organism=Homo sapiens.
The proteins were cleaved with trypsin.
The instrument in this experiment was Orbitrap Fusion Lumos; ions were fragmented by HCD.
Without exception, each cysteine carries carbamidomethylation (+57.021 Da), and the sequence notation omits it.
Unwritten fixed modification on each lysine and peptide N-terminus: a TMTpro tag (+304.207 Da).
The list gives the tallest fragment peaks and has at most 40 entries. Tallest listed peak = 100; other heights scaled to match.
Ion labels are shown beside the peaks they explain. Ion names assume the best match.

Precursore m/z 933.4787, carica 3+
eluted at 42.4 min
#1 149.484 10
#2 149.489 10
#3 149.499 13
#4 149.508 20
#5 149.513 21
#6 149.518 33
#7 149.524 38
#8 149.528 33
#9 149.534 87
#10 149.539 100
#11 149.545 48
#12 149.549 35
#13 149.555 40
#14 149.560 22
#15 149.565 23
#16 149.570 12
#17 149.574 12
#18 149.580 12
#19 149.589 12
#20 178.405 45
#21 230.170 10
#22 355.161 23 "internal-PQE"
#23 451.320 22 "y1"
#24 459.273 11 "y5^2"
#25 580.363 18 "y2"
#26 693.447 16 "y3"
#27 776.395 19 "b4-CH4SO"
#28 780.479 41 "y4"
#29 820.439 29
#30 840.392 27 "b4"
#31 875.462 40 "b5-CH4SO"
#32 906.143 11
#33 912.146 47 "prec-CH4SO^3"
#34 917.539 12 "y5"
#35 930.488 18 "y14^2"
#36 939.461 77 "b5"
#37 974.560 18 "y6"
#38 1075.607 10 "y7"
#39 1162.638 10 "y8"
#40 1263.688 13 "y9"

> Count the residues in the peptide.
19 residues.

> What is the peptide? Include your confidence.
CM(ox)VEVPQELETSTGHSLEK (99%)